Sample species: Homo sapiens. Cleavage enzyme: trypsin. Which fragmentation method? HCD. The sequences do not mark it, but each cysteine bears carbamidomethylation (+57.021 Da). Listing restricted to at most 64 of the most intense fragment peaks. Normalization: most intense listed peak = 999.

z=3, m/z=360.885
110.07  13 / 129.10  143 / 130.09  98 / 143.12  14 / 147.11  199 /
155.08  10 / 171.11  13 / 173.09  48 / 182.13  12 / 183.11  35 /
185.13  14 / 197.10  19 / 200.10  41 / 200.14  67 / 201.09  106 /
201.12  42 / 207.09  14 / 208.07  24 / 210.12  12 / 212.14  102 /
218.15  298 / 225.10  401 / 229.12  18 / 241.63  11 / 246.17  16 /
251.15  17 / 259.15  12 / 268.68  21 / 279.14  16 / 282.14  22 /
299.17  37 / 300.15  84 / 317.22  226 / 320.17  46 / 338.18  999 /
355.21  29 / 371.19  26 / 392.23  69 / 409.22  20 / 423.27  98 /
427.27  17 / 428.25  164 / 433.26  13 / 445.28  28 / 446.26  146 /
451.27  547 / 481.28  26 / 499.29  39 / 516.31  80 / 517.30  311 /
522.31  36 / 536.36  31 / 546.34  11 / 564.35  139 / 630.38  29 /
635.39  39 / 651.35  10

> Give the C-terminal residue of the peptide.
Lysine, K.

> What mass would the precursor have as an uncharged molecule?
1079.633 Da, which is the difference m/z − 1.00728 multiplied by 3.

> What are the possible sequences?
SHLIIAQ[Deamidated]VAK - firm, 99%

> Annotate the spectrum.
b3	338.18
b4	451.27
b2	225.10
y5	517.30
y2	218.15
y3	317.22
y1	147.11
y4-H2O	428.25
y4	446.26
y1-H2O	129.10
b5	564.35
AQ[Deamidated] internal	201.09
a4	423.27
y1-NH3	130.09
AQ[Deamidated]V internal	300.15
y2-H2O	200.14
AQ[Deamidated]-CO internal	173.09
b3-H2O	320.17
y2-NH3	201.12
b6	635.39
a5	536.36
precursor-NH3+++	355.21
y6	630.38
AQ[Deamidated]VA internal	371.19
a2	197.10
Q[Deamidated]V internal	229.12
HL internal	251.15
VA-CO internal	143.12
IA internal	185.13
b2-H2O	207.09
b4-H2O	433.26
H immonium	110.07
VA internal	171.11
y5++	259.15
b5-H2O	546.34

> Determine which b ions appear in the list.
b2, b3, b4, b5 and b6.